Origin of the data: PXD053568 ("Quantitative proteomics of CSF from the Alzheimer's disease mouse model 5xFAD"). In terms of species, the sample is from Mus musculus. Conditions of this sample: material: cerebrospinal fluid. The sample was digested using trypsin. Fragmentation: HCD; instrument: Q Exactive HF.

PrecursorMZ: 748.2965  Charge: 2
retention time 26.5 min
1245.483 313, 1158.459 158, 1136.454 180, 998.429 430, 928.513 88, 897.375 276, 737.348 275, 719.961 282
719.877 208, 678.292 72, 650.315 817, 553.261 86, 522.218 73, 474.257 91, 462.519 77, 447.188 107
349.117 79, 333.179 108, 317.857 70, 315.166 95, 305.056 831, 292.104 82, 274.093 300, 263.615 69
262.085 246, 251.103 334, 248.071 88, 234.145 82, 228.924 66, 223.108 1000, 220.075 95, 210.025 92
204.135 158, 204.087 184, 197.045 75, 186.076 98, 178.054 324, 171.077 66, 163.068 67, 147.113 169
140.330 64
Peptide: SYSC(cam)TC(cam)SPGYEGK, 0.99
Chemical formula: C61H90N16O24S2
Precursor error: +1.9 ppm
Matched intensity: 58%
Bonds covered: 10 of 12
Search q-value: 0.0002
Source protein: Vitamin K-dependent protein Z (Proz, Q9CQW3)
Location: 108-120
Species: Mus musculus
Order not shown by the fragments: S1-Y2, G9-Y10
Assignments: y1 147.11, y2 204.14, internal-SC(cam)-CO 220.08, a2 223.11, internal-SC(cam) 248.07, b2 251.10, internal-C(cam)T 262.09, y3-H2O 315.17, y3 333.18, internal-SC(cam)T 349.12, internal-PGYE 447.19, y5 553.26, y6 650.32, y7 737.35, y8 897.38, y9 998.43, y10 1158.46, y11 1245.48